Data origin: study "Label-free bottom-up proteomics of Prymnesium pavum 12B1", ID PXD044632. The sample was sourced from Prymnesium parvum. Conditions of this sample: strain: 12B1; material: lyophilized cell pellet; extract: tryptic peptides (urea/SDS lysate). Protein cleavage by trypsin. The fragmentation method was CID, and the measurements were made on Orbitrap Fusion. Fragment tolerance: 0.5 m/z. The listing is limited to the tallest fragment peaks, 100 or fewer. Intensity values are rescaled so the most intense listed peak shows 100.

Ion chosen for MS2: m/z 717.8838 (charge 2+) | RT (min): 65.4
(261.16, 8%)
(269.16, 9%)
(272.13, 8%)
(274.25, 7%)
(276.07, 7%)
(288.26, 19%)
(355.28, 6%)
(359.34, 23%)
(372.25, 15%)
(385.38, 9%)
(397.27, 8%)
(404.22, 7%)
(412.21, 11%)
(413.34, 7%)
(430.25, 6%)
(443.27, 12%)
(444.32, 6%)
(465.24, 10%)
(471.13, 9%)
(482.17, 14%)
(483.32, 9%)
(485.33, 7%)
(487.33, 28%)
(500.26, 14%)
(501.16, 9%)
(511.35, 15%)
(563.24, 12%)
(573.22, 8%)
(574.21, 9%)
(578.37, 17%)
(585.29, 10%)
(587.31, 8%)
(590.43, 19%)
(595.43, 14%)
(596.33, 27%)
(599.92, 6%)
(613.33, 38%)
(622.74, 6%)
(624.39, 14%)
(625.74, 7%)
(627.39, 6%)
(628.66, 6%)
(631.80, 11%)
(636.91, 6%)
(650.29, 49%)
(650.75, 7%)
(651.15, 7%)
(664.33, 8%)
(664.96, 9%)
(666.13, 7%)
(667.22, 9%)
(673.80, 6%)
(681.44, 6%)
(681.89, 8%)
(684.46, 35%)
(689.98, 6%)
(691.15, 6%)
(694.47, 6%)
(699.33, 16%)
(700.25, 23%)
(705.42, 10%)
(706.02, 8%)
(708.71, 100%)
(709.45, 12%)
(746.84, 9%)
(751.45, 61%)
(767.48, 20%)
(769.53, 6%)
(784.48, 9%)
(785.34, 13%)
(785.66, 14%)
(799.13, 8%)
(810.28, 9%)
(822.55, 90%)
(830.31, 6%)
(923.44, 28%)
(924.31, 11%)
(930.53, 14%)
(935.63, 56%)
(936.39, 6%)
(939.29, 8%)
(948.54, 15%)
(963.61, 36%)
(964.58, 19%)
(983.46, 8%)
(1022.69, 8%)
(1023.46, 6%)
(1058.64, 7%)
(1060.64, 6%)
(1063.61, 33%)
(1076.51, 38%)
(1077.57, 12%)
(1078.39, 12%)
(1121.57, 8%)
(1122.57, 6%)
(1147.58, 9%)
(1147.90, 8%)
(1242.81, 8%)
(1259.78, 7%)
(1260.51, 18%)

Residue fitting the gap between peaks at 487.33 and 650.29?
Spacing 162.96 -> tyrosine (Y), residue mass 163.06.

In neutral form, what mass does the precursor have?
The calculation (m/z − 1.00728) × 2 returns 1433.753 Da.

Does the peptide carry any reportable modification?
The answer is no.

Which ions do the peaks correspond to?
m/z 288.26: y2
m/z 355.28: b4-17
m/z 359.34: y3
m/z 372.25: b4
m/z 487.33: y4
m/z 500.26: b5
m/z 595.43: b6-18
m/z 596.33: b6-17 or y10(2+)
m/z 613.33: b6
m/z 650.29: y5
m/z 684.46: b7
m/z 708.71: parent-18(2+)
m/z 751.45: y6
m/z 767.48: b8-18
m/z 785.34: b8
m/z 822.55: y7
m/z 930.53: b9-18
m/z 935.63: y8
m/z 948.54: b9
m/z 1058.64: b10-18
m/z 1063.61: y9
m/z 1076.51: b10
m/z 1077.57: b10 M+1
m/z 1147.58: b11
m/z 1242.81: b12-18

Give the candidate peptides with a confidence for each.
ATAQQLATYQALR, probability 0.99

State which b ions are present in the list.
b4, b5, b6, b7, b8, b9, b10 and b11.

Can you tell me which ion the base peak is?
That's parent-18(2+) at m/z 708.71, in other words the whole peptide after loss of water.

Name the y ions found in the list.
y2, y3, y4, y5, y6, y7, y8 and y9.

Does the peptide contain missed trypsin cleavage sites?
None.